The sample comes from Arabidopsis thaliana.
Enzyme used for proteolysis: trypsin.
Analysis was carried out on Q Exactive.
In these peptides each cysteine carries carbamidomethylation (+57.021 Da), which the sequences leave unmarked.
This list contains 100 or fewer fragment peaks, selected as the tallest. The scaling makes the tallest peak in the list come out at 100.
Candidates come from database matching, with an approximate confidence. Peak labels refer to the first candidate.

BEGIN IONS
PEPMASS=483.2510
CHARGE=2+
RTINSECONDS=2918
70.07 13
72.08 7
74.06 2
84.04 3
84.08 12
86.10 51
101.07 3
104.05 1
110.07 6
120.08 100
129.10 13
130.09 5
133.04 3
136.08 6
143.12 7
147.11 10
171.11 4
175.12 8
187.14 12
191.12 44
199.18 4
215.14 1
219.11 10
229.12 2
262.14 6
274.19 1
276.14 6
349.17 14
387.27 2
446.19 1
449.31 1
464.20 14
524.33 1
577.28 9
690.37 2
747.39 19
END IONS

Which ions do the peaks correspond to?
y1 147.11
y2 262.14
y3 349.17
y4 464.20
y5 577.28
y6 690.37
y7 747.39
b2 219.11
b3 276.14
y1-H2O 129.10
y1-NH3 130.09
y4-H2O 446.19
a2 191.12
internal GL-CO 143.12
internal GL 171.11
internal ID 229.12
imm K-NH3 84.08
imm L/I 86.10
imm F 120.08

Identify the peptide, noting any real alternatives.
AFGLIDSDK 99%

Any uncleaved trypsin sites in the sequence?
No missed sites.

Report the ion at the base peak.
The ion imm F gives the peak at m/z 120.08; it corresponds to the immonium ion of phenylalanine.

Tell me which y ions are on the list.
y1, y2, y3, y4, y5, y6 and y7.